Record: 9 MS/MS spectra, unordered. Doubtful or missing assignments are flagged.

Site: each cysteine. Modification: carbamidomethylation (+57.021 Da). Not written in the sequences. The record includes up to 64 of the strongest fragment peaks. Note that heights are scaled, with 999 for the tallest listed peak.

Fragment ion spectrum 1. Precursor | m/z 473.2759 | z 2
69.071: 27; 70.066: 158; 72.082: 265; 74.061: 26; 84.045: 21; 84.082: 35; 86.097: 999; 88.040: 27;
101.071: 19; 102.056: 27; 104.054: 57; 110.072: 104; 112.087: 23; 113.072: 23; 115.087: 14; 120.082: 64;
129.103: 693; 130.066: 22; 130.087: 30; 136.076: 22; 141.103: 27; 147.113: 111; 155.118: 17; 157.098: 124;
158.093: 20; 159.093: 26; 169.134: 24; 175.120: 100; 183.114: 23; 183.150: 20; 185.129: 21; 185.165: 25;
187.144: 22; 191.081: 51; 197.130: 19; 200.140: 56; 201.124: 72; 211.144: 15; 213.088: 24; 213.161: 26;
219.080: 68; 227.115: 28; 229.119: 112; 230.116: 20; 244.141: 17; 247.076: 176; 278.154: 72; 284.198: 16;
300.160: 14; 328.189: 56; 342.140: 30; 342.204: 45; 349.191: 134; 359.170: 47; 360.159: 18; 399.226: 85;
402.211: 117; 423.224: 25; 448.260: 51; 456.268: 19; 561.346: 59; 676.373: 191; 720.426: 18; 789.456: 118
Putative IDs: {"GVIDLVAMK": "99%"}
Fragment annotation:
| m/z | ion |
|---|---|
| 72.082 | Imm-V |
| 84.082 | Imm-K-NH3 |
| 86.097 | Imm-L/I |
| 88.040 | Imm-D |
| 104.054 | Imm-M |
| 129.103 | a2 |
| 130.087 | y1-NH3 |
| 147.113 | y1 |
| 157.098 | b2 |
| 185.165 | VI-CO internal |
| 201.124 | ID-CO internal |
| 213.161 | VI internal |
| 229.119 | ID internal |
| 278.154 | y2 |
| 284.198 | LVA internal |
| 328.189 | VID internal |
| 342.204 | IDL internal |
| 349.191 | y3 |
| 399.226 | DLVA internal |
| 448.260 | y4 |
| 561.346 | y5 |
| 676.373 | y6 |
| 789.456 | y7 |

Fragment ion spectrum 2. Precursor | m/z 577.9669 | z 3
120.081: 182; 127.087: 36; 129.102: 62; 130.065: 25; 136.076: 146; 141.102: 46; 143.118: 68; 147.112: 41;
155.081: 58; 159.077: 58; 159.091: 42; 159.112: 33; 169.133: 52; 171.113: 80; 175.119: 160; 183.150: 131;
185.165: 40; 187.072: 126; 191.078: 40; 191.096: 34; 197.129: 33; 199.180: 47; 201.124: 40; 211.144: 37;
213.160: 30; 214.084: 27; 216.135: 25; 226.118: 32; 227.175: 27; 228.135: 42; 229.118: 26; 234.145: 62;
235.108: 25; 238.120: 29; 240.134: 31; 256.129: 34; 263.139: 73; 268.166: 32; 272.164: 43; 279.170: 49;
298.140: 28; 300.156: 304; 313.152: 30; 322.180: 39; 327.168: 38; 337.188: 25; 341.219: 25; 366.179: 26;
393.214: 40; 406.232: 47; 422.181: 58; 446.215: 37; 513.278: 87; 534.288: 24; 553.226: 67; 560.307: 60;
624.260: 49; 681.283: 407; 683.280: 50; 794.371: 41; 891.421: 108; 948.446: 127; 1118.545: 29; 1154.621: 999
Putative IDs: {"GSSVAVLGLGPIGAMSCR": "99%"}
Fragment annotation:
| m/z | ion |
|---|---|
| 175.119 | y1 |
| 214.084 | b3-H2O |
| 228.135 | GLG internal |
| 268.166 | LGP internal |
| 313.152 | b4-H2O |
| 341.219 | AVLG internal |
| 422.181 | y3 |
| 446.215 | y8++ |
| 553.226 | y4 |
| 624.260 | y5 |
| 681.283 | y6 |
| 794.371 | y7 |
| 891.421 | y8 |
| 948.446 | y9 |
| 1118.545 | y11 |

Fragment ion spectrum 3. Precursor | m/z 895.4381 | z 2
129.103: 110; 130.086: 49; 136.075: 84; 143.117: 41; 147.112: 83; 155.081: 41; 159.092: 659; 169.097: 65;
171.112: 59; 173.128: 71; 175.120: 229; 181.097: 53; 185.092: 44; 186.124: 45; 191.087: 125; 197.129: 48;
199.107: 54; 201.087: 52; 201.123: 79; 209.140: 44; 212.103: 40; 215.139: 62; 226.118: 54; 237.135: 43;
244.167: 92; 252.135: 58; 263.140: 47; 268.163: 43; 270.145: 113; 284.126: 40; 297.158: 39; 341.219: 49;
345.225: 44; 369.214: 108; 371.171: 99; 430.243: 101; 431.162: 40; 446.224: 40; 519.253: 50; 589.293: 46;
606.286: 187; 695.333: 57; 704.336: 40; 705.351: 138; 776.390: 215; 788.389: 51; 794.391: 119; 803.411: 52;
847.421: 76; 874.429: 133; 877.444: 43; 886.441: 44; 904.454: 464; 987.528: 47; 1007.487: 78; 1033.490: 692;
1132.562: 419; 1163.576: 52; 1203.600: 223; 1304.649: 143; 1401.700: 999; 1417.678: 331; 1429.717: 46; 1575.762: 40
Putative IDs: {"TTWPTAVEGAAVSASGER": "99%"}
Fragment annotation:
| m/z | ion |
|---|---|
| 143.117 | AV-CO internal |
| 159.092 | Imm-W |
| 171.112 | AV internal |
| 175.120 | y1 |
| 181.097 | PT-H2O internal |
| 185.092 | b2-H2O |
| 199.107 | PT internal |
| 252.135 | PTA-H2O internal |
| 270.145 | PTA internal |
| 369.214 | PTAV internal |
| 371.171 | b3-H2O |
| 519.253 | y5 |
| 606.286 | y6 |
| 705.351 | y7 |
| 776.390 | y8 |
| 794.391 | y16++ |
| 847.421 | y9 |
| 886.441 | b8 |
| 904.454 | y10 |
| 1033.490 | y11 |
| 1132.562 | y12 |
| 1203.600 | y13 |
| 1304.649 | y14 |
| 1401.700 | y15 |
| 1429.717 | b15 |

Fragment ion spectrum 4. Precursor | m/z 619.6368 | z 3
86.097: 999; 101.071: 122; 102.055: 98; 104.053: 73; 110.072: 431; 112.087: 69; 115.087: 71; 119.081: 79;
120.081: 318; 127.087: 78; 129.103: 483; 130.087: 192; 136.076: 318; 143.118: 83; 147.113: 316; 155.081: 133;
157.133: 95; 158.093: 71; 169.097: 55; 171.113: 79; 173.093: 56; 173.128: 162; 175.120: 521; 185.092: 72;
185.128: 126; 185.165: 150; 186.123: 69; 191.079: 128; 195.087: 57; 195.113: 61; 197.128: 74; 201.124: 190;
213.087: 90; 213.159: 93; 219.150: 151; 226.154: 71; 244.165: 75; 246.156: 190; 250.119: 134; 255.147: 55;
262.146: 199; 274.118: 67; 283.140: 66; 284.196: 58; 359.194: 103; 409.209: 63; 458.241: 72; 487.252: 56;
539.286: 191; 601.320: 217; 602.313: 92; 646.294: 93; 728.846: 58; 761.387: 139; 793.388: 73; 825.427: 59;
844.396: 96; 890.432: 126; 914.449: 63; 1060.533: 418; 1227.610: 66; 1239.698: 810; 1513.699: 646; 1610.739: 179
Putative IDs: {"DRVATSRFTFEMGDPK": "75%"}
Fragment annotation:
| m/z | ion |
|---|---|
| 102.055 | Imm-E |
| 104.053 | Imm-M |
| 112.087 | Imm-R-NH3 |
| 120.081 | Imm-F |
| 129.103 | y1-H2O |
| 130.087 | y1-NH3 |
| 147.113 | y1 |
| 226.154 | y2-H2O |
| 244.165 | y2 |
| 359.194 | y3 |
| 458.241 | b8-H2O++ |
| 793.388 | y14++ |

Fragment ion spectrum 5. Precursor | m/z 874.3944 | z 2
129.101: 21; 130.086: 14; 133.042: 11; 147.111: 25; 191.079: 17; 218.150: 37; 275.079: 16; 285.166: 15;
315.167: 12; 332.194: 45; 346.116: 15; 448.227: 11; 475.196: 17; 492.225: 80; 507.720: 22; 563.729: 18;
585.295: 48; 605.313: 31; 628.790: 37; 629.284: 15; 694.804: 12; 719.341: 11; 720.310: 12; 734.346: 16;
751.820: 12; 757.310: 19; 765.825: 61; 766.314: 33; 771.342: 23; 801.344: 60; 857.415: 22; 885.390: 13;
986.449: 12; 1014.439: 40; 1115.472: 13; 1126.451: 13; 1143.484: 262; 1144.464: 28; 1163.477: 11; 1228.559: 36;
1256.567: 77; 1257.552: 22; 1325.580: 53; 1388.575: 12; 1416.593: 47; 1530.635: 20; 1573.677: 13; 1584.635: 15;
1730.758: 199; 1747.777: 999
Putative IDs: {"RQYHGENEEICNAK": "99%"}
Fragment annotation:
| m/z | ion |
|---|---|
| 129.101 | y1-H2O |
| 130.086 | y1-NH3 |
| 133.042 | Imm-C(cam) |
| 147.111 | y1 |
| 218.150 | y2 |
| 275.079 | CN internal |
| 285.166 | b2 |
| 315.167 | y3-NH3 |
| 332.194 | y3 |
| 346.116 | CNA internal |
| 448.227 | b3 |
| 475.196 | y4-NH3 |
| 492.225 | y4 |
| 507.720 | b8++ |
| 563.729 | b9-NH3++ |
| 585.295 | b4 |
| 605.313 | y5 |
| 628.790 | b10++ |
| 734.346 | y6 |
| 757.310 | b12-NH3++ |
| 765.825 | b12++ |
| 771.342 | b6 |
| 801.344 | b13++ |
| 885.390 | b7 |
| 986.449 | a8 |
| 1014.439 | b8 |
| 1126.451 | b9-NH3 |
| 1143.484 | b9 |
| 1163.477 | y10 |
| 1256.567 | b10 |
| 1416.593 | b11 |
| 1530.635 | b12 |
| 1573.677 | y13-H2O |
| 1584.635 | b13-NH3 |
| 1747.777 | prec |

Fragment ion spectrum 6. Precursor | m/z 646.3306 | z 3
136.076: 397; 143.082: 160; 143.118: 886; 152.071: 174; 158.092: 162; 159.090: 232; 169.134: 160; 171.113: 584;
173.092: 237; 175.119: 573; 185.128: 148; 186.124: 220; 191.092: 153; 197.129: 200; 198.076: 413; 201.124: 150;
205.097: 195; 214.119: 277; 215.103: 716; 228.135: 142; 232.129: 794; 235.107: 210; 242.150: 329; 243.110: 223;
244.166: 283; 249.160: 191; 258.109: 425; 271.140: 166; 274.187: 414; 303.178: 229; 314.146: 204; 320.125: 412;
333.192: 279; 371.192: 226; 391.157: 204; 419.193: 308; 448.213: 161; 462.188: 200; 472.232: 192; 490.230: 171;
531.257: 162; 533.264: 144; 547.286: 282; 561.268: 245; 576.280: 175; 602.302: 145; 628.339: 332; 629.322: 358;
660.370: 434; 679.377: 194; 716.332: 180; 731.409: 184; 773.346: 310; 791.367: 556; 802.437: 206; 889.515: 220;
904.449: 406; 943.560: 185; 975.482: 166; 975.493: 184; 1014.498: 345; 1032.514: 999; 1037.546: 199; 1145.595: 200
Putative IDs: {"AVGQGYASGLAGIAADFGVNV": "90%"}
Fragment annotation:
| m/z | ion |
|---|---|
| 136.076 | Imm-Y |
| 143.118 | a2 |
| 171.113 | b2 |
| 214.119 | y2-H2O |
| 215.103 | y2-NH3 |
| 228.135 | b3 |
| 232.129 | y2 |
| 242.150 | GLA internal |
| 243.110 | GQG internal |
| 258.109 | AAD internal |
| 271.140 | GVN internal |
| 320.125 | DFG internal |
| 371.192 | y4-NH3 |
| 419.193 | DFGV internal |
| 576.280 | b6 |
| 716.332 | b8-H2O |
| 791.367 | b9 |
| 904.449 | b10 |
| 975.493 | b11 |
| 1014.498 | b12-H2O |
| 1032.514 | b12 |
| 1145.595 | b13 |

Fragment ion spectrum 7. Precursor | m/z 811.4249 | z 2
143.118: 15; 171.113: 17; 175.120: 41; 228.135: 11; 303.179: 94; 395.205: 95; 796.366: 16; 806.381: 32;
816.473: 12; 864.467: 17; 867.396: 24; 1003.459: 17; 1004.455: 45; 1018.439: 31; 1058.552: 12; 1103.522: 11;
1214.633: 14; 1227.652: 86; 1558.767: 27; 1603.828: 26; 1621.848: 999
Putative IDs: {"VAGYGVLRPAQDGYR": "90%"}
Fragment annotation:
| m/z | ion |
|---|---|
| 143.118 | a2 |
| 171.113 | b2 |
| 175.120 | y1 |
| 228.135 | b3 |
| 395.205 | y3 |
| 806.381 | y7 |
| 816.473 | b8 |
| 1214.633 | y11-NH3 |
| 1227.652 | b12 |
| 1621.848 | prec |

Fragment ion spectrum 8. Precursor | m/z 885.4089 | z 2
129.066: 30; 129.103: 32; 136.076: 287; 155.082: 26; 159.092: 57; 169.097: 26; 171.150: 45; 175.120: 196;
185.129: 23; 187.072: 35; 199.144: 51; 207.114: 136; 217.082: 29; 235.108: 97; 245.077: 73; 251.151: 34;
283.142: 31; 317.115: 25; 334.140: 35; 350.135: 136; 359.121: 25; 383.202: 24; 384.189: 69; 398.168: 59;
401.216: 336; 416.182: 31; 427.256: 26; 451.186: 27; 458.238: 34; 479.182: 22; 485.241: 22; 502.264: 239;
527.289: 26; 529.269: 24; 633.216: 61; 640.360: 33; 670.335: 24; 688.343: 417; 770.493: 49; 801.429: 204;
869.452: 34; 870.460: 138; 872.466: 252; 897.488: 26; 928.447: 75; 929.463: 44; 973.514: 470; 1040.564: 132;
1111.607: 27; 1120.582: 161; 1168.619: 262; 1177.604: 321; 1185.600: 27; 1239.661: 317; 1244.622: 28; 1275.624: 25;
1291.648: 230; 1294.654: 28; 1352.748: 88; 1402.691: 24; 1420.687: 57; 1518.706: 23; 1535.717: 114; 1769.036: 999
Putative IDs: {"YADENGFTAIWTPER": "99%"}
Fragment annotation:
| m/z | ion |
|---|---|
| 136.076 | Imm-Y |
| 159.092 | Imm-W |
| 175.120 | y1 |
| 185.129 | AI internal |
| 187.072 | AD internal |
| 207.114 | a2 |
| 217.082 | DE-CO internal |
| 235.108 | b2 |
| 245.077 | DE internal |
| 350.135 | b3 |
| 359.121 | DEN internal |
| 383.202 | y3-H2O |
| 384.189 | y3-NH3 |
| 401.216 | y3 |
| 451.186 | a4 |
| 479.182 | b4 |
| 485.241 | y4-NH3 |
| 502.264 | y4 |
| 633.216 | b6-NH3 |
| 670.335 | y5-H2O |
| 688.343 | y5 |
| 801.429 | y6 |
| 872.466 | y7 |
| 973.514 | y8 |
| 1120.582 | y9 |
| 1177.604 | y10 |
| 1291.648 | y11 |
| 1402.691 | y12-H2O |
| 1420.687 | y12 |
| 1535.717 | y13 |

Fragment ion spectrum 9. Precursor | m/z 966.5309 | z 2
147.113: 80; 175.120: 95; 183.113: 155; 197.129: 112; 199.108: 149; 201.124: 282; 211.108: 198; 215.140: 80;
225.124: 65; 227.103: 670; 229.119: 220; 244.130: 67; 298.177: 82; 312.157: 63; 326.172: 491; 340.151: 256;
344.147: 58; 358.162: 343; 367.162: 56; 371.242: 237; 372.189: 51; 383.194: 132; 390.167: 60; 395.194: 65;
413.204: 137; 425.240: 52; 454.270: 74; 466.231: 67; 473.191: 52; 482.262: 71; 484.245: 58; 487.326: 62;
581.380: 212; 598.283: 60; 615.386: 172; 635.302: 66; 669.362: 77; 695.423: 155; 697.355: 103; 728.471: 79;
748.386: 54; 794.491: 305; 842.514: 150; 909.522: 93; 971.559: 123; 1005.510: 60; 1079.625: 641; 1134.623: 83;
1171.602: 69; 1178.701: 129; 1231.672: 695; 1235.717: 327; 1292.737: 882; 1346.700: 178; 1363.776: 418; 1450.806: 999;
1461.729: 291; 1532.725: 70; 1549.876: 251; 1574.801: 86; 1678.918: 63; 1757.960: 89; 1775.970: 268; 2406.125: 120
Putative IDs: {"GVPEVSAGGVLGDVNPLPVR": "99%"}
Fragment annotation:
| m/z | ion |
|---|---|
| 175.120 | y1 |
| 197.129 | VP internal |
| 199.108 | PE-CO internal |
| 201.124 | EV-CO internal |
| 211.108 | EV-H2O internal |
| 227.103 | PE internal |
| 229.119 | EV internal |
| 326.172 | VPE internal |
| 371.242 | y3 |
| 383.194 | b4 |
| 413.204 | PEVS internal |
| 425.240 | VPEV internal |
| 454.270 | a5 |
| 482.262 | b5 |
| 484.245 | PEVSA internal |
| 581.380 | y5 |
| 669.362 | a8 |
| 695.423 | y6 |
| 697.355 | b8 |
| 794.491 | y7 |
| 909.522 | y8 |
| 1079.625 | y10 |
| 1178.701 | y11 |
| 1235.717 | y12 |
| 1292.737 | y13 |
| 1363.776 | y14 |
| 1450.806 | y15 |
| 1549.876 | y16 |
| 1678.918 | y17 |
| 1757.960 | b19 |
| 1775.970 | y18 |

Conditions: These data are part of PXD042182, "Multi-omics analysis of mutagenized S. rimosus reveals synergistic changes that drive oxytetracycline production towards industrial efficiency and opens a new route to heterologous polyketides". In terms of species, the sample is from Streptomyces rimosus subsp. rimosus. Protease: trypsin. The mass spectrometer used for acquisition was Q Exactive HF. Fragment peaks have been charge-reduced to 1+ wherever their charge could be determined.